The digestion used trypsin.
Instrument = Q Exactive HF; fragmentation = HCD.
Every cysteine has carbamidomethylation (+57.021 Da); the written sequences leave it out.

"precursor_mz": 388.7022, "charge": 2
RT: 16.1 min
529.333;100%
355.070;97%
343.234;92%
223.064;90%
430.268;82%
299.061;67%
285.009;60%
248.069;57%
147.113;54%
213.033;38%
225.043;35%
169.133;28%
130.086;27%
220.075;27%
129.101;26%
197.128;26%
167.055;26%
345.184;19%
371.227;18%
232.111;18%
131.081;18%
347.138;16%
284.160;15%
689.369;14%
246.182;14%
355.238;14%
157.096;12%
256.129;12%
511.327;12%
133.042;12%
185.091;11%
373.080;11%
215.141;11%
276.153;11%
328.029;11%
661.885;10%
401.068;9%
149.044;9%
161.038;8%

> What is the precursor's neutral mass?
Using (m/z − 1.00728) × 2, the mass is 775.390 Da.

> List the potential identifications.
SCVSPVK
Estimated confidence: confident, 99%
Not ruled out: -

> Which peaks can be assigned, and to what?
147.113 y1, 246.182 y2, 343.234 y3, 430.268 y4, 529.333 y5, 689.369 y6, 345.184 y6^2, 248.069 b2, 347.138 b3, 129.101 y1-18, 130.086 y1-17, 511.327 y5-18, 220.075 a2, 157.096 internal SP-28, 169.133 internal PV-28, 185.091 internal SP, 197.128 internal PV, 284.160 internal VSP, 133.042 immonium C(cam)